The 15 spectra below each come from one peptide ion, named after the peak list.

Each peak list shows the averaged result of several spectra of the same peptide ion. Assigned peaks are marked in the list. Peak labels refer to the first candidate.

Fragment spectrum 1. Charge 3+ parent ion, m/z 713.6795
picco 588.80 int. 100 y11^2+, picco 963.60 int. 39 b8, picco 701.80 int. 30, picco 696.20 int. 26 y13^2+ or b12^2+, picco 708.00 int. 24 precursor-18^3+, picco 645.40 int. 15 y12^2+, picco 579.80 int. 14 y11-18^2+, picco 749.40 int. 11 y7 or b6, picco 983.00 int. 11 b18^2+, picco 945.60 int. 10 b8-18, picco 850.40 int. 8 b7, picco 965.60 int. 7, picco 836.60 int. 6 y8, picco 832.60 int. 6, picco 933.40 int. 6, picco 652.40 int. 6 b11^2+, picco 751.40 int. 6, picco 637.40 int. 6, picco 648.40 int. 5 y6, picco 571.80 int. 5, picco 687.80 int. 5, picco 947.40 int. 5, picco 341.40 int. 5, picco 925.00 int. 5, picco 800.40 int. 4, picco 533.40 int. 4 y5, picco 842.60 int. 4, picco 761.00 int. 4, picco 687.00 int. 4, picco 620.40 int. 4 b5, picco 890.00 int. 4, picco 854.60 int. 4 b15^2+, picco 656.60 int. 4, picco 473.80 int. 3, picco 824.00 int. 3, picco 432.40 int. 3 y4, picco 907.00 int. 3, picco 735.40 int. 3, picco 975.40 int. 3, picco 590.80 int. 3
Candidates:
  VEVEYETLPGWSTDTSAVR (confidence 90%)
Chemical formula: C94H143N23O34

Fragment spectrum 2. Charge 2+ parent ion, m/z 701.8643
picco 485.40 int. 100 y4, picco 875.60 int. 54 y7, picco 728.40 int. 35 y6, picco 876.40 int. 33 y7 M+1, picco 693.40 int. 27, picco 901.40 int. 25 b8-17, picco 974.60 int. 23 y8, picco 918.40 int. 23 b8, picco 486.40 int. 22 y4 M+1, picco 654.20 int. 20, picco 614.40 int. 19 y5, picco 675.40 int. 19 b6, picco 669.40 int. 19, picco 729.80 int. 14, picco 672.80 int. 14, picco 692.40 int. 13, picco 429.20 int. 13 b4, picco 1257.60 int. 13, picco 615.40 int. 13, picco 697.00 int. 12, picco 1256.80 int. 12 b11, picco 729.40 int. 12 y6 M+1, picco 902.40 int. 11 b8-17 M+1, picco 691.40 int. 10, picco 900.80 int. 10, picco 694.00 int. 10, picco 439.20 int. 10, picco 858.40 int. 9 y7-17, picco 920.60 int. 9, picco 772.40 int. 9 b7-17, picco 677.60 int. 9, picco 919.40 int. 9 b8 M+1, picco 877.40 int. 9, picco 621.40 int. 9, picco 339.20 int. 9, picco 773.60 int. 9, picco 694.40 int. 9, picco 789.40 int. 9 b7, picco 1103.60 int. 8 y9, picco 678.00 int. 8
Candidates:
  VAEEVFNEPQLK (confidence 99%)
Chemical formula: C63H99N15O21

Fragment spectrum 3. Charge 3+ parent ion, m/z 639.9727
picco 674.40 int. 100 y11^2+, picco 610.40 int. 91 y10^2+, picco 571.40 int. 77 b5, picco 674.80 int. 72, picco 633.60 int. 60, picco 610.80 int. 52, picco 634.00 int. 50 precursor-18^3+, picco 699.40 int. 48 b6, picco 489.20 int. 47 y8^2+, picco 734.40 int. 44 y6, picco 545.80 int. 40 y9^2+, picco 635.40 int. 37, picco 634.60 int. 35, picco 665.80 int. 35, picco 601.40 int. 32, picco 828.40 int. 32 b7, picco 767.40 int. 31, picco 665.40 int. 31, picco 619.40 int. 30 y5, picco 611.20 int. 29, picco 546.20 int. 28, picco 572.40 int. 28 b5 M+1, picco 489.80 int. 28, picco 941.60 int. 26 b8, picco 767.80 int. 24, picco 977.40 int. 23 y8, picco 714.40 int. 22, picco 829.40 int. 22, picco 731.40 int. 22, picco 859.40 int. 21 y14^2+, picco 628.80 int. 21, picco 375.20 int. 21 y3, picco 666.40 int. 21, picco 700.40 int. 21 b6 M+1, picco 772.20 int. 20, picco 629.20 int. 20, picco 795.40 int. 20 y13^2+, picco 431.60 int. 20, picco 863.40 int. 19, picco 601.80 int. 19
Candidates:
  SLQEIQELDQDDESLR (confidence 99%)
Chemical formula: C78H128N22O34

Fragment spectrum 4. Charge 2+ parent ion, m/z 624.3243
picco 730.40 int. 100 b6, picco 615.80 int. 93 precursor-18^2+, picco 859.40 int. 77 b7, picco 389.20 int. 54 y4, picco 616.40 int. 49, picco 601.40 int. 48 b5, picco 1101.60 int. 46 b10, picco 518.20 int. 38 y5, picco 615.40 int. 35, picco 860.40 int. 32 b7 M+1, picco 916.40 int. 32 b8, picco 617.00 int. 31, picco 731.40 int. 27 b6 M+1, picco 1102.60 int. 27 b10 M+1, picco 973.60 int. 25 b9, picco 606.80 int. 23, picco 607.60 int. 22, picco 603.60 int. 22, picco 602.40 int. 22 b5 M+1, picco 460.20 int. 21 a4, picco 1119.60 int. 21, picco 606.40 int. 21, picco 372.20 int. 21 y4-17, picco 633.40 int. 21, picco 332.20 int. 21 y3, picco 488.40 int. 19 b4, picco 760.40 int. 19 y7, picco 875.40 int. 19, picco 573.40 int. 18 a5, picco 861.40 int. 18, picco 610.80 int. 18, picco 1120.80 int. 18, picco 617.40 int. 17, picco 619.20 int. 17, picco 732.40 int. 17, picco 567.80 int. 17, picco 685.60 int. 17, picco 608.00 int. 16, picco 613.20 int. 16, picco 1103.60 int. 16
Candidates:
  RMSLIEEGGQK (confidence 99%)
Chemical formula: C51H90N16O18S

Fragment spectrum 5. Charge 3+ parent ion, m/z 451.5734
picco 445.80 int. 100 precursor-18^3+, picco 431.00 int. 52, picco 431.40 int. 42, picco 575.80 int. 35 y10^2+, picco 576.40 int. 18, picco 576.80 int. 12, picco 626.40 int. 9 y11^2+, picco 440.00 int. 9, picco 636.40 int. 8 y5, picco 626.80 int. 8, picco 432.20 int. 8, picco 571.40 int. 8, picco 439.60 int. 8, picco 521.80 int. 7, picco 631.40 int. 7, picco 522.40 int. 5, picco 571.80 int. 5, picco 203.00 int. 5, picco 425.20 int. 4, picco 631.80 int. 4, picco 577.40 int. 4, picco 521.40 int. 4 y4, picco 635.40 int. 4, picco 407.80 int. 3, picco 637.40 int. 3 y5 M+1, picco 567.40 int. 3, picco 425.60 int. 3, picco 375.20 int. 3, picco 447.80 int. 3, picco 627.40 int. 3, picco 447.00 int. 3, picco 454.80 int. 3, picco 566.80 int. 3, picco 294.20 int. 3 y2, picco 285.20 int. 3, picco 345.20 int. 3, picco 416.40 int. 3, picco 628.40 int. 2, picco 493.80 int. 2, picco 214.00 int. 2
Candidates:
  TTDKASLDNIFK (confidence 99%)
Chemical formula: C59H97N15O21

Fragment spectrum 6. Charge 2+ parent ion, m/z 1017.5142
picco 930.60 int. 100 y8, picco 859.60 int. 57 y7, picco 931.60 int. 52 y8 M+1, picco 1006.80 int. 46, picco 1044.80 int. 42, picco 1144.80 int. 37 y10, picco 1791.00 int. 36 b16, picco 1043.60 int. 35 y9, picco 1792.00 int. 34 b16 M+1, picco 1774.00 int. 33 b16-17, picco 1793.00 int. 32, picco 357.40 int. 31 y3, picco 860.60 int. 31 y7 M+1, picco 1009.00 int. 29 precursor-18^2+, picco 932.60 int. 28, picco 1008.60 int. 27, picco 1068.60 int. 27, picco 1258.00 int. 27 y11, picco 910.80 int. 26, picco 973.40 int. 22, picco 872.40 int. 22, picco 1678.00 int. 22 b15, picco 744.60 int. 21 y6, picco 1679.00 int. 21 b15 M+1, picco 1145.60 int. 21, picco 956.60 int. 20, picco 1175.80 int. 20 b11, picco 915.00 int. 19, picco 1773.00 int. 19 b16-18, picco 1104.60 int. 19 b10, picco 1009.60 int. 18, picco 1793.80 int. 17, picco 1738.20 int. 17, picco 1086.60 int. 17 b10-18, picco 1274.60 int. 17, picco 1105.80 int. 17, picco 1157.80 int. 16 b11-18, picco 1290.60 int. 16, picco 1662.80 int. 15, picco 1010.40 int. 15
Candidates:
  SFLDGQELTLADC(+57.02)NLLPK (confidence 90%)
Chemical formula: C89H144N22O30S

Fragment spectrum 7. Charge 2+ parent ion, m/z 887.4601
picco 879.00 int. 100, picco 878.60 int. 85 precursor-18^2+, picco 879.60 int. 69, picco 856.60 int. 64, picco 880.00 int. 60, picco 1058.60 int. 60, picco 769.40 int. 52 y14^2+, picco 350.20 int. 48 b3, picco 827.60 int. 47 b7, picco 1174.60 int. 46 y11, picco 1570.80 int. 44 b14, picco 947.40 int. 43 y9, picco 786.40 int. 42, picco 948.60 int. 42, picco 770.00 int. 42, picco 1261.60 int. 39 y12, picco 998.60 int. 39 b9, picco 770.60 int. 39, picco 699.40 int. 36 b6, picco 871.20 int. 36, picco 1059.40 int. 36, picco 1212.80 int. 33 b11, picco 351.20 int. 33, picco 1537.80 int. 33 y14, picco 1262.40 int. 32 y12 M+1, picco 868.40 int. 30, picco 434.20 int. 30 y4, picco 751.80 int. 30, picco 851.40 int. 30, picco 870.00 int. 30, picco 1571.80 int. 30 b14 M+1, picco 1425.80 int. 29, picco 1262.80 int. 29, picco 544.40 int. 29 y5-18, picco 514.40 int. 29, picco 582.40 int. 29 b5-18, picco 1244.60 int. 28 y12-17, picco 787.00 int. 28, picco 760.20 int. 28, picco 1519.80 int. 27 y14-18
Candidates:
  VHLYSVQGNTLKDDGK (confidence 99%)
Chemical formula: C77H124N22O26

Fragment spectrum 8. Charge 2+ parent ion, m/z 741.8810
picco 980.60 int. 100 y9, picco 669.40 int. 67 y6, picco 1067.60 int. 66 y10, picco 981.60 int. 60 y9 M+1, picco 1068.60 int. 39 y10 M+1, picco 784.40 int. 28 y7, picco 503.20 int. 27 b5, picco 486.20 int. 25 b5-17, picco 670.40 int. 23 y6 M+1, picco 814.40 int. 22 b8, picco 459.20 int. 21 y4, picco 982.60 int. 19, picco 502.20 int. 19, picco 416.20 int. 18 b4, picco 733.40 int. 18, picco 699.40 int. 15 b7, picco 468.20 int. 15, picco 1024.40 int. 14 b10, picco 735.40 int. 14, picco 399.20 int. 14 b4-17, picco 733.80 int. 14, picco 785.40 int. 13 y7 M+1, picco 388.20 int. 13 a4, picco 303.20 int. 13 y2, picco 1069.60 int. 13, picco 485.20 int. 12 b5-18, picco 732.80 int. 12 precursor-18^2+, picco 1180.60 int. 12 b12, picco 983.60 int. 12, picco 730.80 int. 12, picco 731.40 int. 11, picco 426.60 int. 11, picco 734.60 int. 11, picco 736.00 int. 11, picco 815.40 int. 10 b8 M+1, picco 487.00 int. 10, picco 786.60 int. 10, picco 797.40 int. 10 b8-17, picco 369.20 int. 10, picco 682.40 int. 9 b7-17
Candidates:
  SDNVSPVDPLGVQR (confidence 90%)
Chemical formula: C62H103N19O23

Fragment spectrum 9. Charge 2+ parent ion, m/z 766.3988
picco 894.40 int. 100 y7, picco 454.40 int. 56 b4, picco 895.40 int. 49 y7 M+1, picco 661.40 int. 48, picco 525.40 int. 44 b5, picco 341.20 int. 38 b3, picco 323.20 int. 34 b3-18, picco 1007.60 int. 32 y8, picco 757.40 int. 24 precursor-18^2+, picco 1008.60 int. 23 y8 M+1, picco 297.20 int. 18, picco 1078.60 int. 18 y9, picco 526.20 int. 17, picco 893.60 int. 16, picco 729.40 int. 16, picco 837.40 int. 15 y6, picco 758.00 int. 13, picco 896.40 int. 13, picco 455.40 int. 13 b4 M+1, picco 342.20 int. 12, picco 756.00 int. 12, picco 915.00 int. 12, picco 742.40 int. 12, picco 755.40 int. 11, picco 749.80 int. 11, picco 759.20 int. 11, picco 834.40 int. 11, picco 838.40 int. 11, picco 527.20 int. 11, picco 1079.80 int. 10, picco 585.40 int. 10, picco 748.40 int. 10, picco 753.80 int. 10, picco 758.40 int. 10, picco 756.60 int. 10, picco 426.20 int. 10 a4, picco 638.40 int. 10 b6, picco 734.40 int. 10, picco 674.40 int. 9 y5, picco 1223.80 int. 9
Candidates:
  Q(-17.03)TQLAIGYHQVYK (confidence 99%)
Chemical formula: C71H106N18O20

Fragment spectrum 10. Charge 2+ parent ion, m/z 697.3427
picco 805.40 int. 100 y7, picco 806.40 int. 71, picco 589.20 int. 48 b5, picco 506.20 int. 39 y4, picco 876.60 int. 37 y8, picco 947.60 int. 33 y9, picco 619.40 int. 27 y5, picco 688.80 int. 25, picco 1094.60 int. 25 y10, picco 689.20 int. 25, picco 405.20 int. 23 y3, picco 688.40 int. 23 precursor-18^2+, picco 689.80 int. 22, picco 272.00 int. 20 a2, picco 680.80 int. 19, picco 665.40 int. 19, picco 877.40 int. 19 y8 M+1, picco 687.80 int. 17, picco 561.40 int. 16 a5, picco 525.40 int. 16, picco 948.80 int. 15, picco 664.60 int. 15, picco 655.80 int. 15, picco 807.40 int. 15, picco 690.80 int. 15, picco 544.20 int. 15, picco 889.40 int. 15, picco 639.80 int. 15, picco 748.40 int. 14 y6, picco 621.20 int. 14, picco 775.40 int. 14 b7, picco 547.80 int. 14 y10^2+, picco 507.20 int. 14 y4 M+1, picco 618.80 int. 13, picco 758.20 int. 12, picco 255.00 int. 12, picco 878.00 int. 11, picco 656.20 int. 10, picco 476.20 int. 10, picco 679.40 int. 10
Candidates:
  WLM(+15.99)AAGEITTER (confidence 99%)
Chemical formula: C60H96N16O20S

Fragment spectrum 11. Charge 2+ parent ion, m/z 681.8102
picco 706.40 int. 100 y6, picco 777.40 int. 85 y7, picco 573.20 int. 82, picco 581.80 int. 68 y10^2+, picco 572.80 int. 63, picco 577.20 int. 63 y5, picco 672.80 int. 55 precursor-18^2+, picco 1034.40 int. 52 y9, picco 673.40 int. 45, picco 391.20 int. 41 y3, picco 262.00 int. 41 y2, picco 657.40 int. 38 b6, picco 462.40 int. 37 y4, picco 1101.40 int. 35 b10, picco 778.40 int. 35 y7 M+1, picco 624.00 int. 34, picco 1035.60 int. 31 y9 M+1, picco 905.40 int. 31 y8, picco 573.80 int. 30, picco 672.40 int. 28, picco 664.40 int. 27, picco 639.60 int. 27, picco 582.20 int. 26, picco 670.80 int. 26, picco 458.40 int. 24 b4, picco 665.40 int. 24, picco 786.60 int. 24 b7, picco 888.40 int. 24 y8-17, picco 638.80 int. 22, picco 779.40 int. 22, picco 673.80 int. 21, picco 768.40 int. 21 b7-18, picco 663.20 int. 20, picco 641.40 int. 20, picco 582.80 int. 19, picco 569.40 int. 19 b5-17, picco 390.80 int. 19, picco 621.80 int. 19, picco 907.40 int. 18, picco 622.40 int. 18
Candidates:
  SLQEQAEDAESR (confidence 99%)
Chemical formula: C53H87N17O25

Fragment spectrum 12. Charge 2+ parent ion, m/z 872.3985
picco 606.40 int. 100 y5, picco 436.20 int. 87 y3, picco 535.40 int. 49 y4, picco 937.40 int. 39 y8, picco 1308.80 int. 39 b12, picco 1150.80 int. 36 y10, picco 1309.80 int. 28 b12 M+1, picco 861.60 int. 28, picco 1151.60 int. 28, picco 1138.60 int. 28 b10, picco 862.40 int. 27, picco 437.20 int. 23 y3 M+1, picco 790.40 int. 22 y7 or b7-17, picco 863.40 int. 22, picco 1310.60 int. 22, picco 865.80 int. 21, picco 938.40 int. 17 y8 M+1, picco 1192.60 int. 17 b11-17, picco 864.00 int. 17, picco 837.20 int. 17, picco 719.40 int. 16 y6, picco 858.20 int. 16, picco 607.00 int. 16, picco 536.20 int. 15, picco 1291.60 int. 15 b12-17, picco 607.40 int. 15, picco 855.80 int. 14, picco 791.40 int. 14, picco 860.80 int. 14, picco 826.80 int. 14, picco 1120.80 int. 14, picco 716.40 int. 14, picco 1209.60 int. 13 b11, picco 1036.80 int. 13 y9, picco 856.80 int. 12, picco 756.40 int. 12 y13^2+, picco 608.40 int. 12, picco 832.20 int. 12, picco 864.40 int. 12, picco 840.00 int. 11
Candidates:
  TMM(+15.99)DVNVM(+15.99)ALAVC(+57.02)TR (confidence 90%)
  TM(+15.99)MDVNVM(+15.99)ALAVC(+57.02)TR (confidence 10%)
Chemical formula: C69H122N20O24S4

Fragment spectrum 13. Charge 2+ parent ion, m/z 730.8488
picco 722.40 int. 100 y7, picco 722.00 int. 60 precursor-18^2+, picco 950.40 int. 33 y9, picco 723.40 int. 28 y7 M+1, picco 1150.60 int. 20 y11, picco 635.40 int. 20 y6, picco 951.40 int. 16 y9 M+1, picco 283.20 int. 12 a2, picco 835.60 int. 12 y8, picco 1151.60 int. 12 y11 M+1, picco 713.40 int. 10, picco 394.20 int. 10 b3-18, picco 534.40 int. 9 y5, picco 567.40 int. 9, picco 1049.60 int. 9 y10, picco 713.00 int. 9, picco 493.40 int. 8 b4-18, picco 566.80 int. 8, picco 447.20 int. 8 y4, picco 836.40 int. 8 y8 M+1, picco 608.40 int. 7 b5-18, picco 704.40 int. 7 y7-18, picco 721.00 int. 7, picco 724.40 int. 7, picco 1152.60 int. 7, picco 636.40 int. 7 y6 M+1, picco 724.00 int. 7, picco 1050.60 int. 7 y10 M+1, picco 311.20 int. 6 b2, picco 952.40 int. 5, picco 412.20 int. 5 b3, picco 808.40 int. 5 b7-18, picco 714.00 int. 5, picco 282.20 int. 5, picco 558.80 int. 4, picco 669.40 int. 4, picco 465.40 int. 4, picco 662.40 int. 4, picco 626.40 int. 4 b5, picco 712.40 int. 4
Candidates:
  YFTVDISTSNDAK (confidence 99%)
Chemical formula: C64H97N15O24

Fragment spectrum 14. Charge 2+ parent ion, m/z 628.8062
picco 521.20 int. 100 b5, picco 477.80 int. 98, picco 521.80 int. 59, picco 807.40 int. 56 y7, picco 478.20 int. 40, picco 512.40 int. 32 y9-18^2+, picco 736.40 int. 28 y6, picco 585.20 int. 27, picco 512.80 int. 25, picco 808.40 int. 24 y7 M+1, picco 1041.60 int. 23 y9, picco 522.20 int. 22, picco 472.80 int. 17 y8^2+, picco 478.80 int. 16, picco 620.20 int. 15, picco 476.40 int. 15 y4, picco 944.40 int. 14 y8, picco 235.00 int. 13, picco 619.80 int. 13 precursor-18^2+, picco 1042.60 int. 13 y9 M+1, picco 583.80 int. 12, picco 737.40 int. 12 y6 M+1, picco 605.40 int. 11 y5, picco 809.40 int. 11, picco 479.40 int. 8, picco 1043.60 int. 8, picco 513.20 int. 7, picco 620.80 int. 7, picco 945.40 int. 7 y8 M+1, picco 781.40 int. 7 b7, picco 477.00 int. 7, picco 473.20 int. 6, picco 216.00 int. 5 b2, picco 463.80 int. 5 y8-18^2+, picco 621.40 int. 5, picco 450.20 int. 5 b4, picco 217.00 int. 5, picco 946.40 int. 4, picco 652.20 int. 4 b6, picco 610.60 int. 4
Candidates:
  TNPHAMETISR (confidence 99%)
Chemical formula: C51H85N17O18S

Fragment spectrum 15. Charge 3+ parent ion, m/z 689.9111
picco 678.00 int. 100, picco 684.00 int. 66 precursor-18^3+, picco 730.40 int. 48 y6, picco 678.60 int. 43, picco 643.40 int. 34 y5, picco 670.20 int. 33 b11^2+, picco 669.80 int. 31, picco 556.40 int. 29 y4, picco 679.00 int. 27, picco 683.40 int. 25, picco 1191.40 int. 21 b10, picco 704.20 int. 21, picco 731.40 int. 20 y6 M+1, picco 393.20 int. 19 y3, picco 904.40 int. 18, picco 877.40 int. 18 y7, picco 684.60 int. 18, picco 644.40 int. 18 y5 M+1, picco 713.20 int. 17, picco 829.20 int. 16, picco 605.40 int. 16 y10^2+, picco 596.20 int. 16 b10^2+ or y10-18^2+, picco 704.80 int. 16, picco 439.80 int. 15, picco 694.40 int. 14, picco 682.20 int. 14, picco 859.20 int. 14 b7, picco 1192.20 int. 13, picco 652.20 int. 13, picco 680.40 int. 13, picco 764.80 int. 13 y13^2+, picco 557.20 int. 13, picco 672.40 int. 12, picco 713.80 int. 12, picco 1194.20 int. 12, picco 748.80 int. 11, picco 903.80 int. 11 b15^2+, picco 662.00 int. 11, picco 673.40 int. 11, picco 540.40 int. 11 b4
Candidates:
  SYEC(+57.02)M(+15.99)GDC(+57.02)GDFSSYMSR (confidence 90%)
Chemical formula: C82H118N22O33S4

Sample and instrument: organism=Danio rerio. Fragmentation by CID. Low-resolution MS/MS; allow 0.5 m/z on fragment masses.